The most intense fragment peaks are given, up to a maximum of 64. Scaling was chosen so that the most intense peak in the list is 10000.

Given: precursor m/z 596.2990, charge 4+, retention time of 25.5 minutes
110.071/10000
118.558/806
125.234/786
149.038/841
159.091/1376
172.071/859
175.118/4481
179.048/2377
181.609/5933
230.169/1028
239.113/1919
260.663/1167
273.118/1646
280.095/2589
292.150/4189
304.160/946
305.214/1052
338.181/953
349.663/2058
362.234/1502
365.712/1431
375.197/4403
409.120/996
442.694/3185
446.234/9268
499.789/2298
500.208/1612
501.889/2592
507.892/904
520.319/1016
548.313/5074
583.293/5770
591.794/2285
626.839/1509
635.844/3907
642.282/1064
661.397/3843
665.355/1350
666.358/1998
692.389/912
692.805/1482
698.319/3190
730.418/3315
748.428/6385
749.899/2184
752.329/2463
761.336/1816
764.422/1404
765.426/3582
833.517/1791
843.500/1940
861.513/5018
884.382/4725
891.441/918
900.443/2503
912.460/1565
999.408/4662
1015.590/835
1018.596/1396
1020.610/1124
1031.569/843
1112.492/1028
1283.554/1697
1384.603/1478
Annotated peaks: y1 at 175.118 | y2 at 304.160 | y3 at 375.197 | y4 at 446.234 | y5 at 583.293 | y5^2+ at 292.150 | y6 at 698.319 | y6^2+ at 349.663 | y8 at 884.382 | y8^2+ at 442.694 | y9 at 999.408 | y9^2+ at 500.208 | y10 at 1112.492 | y12 at 1283.554 | y12^2+ at 642.282 | y13 at 1384.603 | y13^2+ at 692.805 | y14^2+ at 761.336 | y14^3+ at 507.892 | b1 at 362.234 | b2 at 548.313 | b3 at 661.397 | b4 at 748.428 | b5 at 861.513 | b6^2+ at 499.789 | b9^2+ at 635.844 | b10^2+ at 692.389 | b11^2+ at 749.899 | b14^2+ at 900.443 | y14-H2O^2+ at 752.329 | b4-H2O at 730.418 | b5-H2O at 843.500 | b9-H2O^2+ at 626.839 | b14-H2O^2+ at 891.441 | a2 at 520.319 | a5 at 833.517 | p-H2O^4+ at 591.794 | internal-GN at 172.071 | internal-HT at 239.113 | internal-TGN at 273.118 | internal-SLH at 338.181 | imm H at 110.071 | imm W at 159.091 | intact tag at 305.214
Top candidate: [+304.2071]-GWLSLHTGNLDGEDHAAER, very strong
Matched intensity: 78% | Cleavages seen: 16 of 18 | Source protein: Small ribosomal subunit protein uS3m (MRPS24, Q96EL2) | Protein positions: 67-85 | Taxon: Homo sapiens

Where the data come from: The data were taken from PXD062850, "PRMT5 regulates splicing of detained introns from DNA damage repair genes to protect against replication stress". Sample: Homo sapiens. The sample: material: Merkel cell carcinoma cells. Digested with trypsin. Spectra from Orbitrap Eclipse, fragmentation method HCD.